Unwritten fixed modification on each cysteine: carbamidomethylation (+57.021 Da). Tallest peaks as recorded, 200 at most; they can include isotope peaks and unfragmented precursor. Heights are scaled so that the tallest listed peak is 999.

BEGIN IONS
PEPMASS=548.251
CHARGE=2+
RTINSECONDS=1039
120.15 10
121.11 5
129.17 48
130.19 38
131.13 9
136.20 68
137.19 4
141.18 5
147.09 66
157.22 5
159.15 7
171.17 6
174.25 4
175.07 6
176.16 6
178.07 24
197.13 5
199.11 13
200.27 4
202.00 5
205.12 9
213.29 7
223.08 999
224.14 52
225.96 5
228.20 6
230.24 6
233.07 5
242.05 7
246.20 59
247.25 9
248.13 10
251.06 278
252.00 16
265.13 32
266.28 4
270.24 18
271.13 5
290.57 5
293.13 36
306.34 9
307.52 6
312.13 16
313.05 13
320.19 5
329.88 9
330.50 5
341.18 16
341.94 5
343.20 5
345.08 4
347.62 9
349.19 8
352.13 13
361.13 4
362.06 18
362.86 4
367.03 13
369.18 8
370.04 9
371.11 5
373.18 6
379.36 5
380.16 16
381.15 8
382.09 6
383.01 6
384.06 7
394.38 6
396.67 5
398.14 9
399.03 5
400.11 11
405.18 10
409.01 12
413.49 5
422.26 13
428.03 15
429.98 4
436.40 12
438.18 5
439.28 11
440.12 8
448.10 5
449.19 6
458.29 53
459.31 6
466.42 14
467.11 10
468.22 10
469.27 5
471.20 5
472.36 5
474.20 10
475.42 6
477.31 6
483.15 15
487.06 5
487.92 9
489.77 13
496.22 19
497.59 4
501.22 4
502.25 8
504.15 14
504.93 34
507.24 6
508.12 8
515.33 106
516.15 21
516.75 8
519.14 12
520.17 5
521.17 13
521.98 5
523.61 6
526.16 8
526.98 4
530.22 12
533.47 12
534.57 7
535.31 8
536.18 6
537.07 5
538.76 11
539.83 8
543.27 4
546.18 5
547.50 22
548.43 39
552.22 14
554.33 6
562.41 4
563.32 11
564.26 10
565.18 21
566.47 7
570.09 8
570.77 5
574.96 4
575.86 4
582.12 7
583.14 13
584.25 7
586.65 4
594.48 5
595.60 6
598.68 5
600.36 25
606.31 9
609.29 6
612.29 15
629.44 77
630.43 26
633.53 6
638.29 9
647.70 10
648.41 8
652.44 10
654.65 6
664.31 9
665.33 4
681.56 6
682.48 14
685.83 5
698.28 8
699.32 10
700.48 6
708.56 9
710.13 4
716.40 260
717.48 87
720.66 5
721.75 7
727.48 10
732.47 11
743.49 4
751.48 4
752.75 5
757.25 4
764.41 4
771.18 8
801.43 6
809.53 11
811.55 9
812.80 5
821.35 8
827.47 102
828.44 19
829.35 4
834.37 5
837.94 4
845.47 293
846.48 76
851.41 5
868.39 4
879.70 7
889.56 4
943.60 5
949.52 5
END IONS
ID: SYESNGPDVK
Assignment confidence: almost certain, 99%
Mods: none; Elemental formula: C46H70N12O19; Matched intensity: 62%; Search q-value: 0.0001
Matched peaks:
223.08 a2
845.47 y8
251.06 b2
716.40 y7
515.33 y5
827.47 y8-H2O
717.48 y7 13C
629.44 y6
846.48 y8 13C
136.20 immonium Y
147.09 y1
246.20 y2
458.29 y4
129.17 y1-H2O
504.93 y9 2+
630.43 y6 13C
516.15 y5 13C
828.44 y8-H2O 13C
459.31 y4 13C

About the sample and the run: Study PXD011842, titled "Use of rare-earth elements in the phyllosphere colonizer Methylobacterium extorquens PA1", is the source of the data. The sample was taken from Methylorubrum extorquens PA1. Experimental condition: strain: PA1; material: bacterial cells; setting: in planta (Arabidopsis thaliana phyllosphere). The peptides result from digestion with trypsin. Mass spectrometer Orbitrap Fusion, fragmentation HCD. Fragment masses are of low resolution, good to about 0.5 m/z.